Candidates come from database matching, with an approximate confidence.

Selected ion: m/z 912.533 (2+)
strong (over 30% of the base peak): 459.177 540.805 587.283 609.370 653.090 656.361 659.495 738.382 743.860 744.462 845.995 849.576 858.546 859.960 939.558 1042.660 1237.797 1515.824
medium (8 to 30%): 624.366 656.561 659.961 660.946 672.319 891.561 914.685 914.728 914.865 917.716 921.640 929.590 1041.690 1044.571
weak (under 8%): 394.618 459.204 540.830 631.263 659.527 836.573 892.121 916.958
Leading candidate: unidentified
Measured neutral mass: 1823.051 Da

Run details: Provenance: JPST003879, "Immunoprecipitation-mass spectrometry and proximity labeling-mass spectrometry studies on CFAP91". The sample was sourced from Mus musculus. Conditions of this sample: method: nanoLC-MS/MS, timsTOF Pro. The protein sample was treated with trypsin for digestion.